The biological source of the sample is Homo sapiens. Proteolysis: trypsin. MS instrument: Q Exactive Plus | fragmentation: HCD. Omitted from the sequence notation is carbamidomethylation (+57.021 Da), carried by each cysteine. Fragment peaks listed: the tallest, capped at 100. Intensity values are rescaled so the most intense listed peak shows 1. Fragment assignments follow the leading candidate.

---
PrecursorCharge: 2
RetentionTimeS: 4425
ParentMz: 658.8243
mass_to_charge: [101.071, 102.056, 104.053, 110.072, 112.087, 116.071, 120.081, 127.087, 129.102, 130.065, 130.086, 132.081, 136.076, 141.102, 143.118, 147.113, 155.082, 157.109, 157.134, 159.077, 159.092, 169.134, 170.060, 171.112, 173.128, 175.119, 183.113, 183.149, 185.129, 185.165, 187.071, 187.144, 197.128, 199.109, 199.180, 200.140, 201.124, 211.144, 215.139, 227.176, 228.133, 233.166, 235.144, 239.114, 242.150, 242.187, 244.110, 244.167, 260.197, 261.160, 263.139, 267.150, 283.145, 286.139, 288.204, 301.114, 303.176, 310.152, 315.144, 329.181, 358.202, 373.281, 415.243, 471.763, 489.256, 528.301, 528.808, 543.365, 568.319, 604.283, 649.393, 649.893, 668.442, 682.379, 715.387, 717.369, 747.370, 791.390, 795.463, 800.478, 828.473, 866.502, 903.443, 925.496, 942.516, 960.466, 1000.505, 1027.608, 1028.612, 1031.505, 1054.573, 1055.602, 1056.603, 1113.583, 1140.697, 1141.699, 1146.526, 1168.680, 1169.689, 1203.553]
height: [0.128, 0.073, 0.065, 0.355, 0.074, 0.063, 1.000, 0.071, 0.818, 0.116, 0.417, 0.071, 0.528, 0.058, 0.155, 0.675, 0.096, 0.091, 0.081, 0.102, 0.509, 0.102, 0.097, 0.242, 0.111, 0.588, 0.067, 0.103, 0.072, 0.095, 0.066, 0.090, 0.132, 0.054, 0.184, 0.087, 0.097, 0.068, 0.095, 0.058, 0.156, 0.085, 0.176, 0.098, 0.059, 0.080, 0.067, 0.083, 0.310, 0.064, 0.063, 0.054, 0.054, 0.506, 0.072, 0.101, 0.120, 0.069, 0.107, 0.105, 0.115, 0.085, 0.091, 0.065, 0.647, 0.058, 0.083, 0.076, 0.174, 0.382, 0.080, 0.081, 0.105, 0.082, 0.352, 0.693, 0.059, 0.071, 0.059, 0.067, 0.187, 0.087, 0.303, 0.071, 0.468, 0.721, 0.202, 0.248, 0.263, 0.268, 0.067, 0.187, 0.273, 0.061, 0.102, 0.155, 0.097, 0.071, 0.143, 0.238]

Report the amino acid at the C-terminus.
R = arginine.

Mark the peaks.
101.071  immonium Q
112.087  immonium R-NH3
143.118  a2+
157.109  y1-H2O+
159.092  immonium W
171.112  b2+
175.119  y1+
286.139  b3+
301.114  int(GDAG)
303.176  y2+
315.144  int(AGW)
489.256  y3+
604.283  y4+
717.369  y5+
903.443  y6+
960.466  y7+
1031.505  y8+
1146.526  y9+
1203.553  y10+

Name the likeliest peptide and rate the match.
- LGDAGWLDWQR	confident, 99%